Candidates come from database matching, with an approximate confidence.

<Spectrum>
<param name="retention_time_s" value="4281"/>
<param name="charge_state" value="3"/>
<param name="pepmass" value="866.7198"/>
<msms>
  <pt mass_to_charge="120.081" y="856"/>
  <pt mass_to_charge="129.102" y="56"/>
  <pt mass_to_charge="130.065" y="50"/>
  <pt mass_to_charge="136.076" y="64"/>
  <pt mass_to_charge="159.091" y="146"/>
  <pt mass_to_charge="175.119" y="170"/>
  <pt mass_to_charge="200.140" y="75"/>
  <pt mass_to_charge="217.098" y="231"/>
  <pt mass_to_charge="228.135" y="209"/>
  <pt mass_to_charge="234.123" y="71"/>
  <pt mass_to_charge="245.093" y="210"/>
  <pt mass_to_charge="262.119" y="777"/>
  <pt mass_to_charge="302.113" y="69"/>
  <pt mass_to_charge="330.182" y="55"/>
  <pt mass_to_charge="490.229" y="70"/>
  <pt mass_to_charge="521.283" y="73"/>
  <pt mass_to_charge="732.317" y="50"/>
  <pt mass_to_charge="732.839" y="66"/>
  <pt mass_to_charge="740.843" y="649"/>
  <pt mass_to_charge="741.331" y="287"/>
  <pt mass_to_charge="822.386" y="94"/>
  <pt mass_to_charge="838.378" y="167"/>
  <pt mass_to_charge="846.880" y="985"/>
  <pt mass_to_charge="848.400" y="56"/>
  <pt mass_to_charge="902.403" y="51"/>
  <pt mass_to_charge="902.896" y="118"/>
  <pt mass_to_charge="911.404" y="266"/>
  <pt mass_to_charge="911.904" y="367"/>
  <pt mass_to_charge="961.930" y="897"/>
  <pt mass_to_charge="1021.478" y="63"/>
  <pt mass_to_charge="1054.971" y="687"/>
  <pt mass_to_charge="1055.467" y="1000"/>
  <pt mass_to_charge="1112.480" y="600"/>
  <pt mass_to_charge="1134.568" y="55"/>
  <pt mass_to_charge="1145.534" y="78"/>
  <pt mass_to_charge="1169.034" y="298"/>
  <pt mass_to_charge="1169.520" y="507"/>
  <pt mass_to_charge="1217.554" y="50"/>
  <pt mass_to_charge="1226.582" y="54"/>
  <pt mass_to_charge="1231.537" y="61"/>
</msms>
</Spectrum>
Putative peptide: FNLDWTEPDQSSERENEAFQR
Chance of being right: 90%
PTMs: none
Precursor error: -1.7 ppm
Bond coverage: 9 of 20
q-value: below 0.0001
Protein's organism: Solanum lycopersicum
Measured neutral mass: 2597.138 Da
Order not shown by the fragments: F1-N2, P8-D9, Q10-E17, A18-Q20
Interpreted peaks: 175.119 -> y1, 521.283 -> y4, 740.843 -> y12 2+, 846.880 -> y14 2+, 911.404 -> y15 2+, 961.930 -> y16 2+, 1054.971 -> y17 2+, 1112.480 -> y18 2+, 262.119 -> b2, 490.229 -> b4, 902.403 -> y15-H2O 2+, 902.896 -> y15-NH3 2+, 245.093 -> b2-NH3, 234.123 -> a2, 200.140 -> internal NL-CO, 228.135 -> internal NL, 302.113 -> internal DW, 120.081 -> immonium F, 159.091 -> immonium W, 911.904 -> y15 2+ isotope, 1055.467 -> y17 2+ isotope

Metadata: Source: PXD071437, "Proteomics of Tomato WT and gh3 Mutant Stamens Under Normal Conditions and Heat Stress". The sample analysed here came from Solanum lycopersicum. Experimental condition: strain: Micro-Tom; material: stamens from 10 mm floral buds. Enzyme: trypsin. Data were collected on Q Exactive.